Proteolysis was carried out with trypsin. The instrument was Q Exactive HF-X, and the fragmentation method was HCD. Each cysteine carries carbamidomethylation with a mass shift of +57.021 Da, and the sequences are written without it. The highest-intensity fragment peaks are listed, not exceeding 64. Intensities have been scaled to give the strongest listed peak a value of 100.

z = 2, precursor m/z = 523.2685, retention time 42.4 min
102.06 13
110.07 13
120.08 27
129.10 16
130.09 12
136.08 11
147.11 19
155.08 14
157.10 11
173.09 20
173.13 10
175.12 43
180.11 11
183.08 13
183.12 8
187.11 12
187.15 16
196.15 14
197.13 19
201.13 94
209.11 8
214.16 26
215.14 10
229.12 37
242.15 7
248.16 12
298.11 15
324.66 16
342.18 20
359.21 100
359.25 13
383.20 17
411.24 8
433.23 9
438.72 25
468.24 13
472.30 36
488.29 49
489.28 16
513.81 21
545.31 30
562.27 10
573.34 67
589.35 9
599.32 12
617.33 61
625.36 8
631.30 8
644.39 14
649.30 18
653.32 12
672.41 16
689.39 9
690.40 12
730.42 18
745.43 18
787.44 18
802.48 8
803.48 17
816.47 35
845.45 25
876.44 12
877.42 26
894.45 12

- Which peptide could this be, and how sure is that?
  EADLEEALR, 99%

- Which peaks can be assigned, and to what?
  102.06 = a1 | 173.09 = a2 | 175.12 = y1 | 183.08 = b2-H2O | 298.11 = b3-H2O | 359.25 = y3 | 488.29 = y4 | 599.32 = y5-H2O | 617.33 = y5 | 730.42 = y6 | 845.45 = y7
Looks chimeric with: QLAHESIDVTLPSR [z=3] - 242.15 = b2 | 359.21 = y3 | 472.30 = y4 | 573.34 = y5 | 672.41 = y6 | 787.44 = y7 | 894.45 = b8